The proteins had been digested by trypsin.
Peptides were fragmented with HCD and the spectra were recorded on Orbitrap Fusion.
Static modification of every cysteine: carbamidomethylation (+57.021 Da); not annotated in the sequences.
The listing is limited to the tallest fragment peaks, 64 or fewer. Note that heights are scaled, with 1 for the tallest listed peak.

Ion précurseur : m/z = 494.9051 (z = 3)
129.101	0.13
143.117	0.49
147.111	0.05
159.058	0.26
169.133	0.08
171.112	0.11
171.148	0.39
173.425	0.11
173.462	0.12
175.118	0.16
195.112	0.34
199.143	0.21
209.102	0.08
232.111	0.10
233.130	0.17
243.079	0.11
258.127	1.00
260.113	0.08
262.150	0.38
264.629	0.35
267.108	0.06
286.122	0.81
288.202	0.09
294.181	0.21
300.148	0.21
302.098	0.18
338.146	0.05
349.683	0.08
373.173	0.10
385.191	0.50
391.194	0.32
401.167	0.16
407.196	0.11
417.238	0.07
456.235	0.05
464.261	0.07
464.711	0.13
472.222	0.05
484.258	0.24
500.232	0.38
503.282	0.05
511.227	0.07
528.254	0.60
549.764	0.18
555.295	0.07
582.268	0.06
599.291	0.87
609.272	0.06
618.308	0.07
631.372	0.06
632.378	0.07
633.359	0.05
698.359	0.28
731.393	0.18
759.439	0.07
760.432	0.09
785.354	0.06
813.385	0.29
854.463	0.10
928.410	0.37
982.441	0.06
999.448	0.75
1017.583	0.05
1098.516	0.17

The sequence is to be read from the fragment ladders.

For the precursor at m/z 494.9051 in charge state 3+, the neutral mass is 1481.693 Da.

For the y series, read from the C-terminus and start from water plus a proton (19.018):
y1 175.118: +156.100 = R
y2 262.150: +87.032 = S
y3 391.194: +129.044 = E
y4 528.254: +137.060 = H
y5 599.291: +71.037 = A
y6 698.359: +99.068 = V
y7 813.385: +115.026 = D
y8 928.410: +115.025 = D
y9 999.448: +71.038 = A
y10 1098.516: +99.068 = V
From the last y ion to the whole peptide (MH+): 384.18 = an unread stretch

Here is the b series, read from the N-terminus and starting from a proton (1.007):
b(n) 286.122: +285.115 = an unread stretch
b(n) 385.191: +99.069 = V
b(n) 484.258: +99.067 = V
b(n) 555.295: +71.037 = A
b(n) 785.354: +230.059 = maybe D + D

Combined: <285.115>VVADDVAHESR. These steps give only the mass of each gap.

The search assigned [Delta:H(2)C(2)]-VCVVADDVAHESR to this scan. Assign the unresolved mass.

285.115 Da is [Delta:H(2)C(2)]-VC[Carbamidomethyl], whose residues add up to 285.115.
The whole peptide comes to 1481.693 Da, against 1481.693 measured.

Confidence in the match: high
Matched peaks:
175.12: y(1)+
262.15: y(2)+
391.19: y(3)+
528.25: y(4)+
264.63: y(4)++
599.29: y(5)+
300.15: y(5)++
698.36: y(6)+
349.68: y(6)++
813.39: y(7)+
407.20: y(7)++
928.41: y(8)+
464.71: y(8)++
999.45: y(9)+
500.23: y(9)++
1098.52: y(10)+
549.76: y(10)++
286.12: b(2)+
385.19: b(3)+
484.26: b(4)+
555.30: b(5)+
785.35: b(7)+
511.23: y(4)-NH3+
582.27: y(5)-NH3+
258.13: a(2)+
143.12: int(VA-CO)
171.11: int(VA)
171.15: int(VV-CO)
199.14: int(VV)
209.10: int(AH)
267.11: int(HE)
302.10: int(ADD)
338.15: int(AHE)
401.17: int(VADD)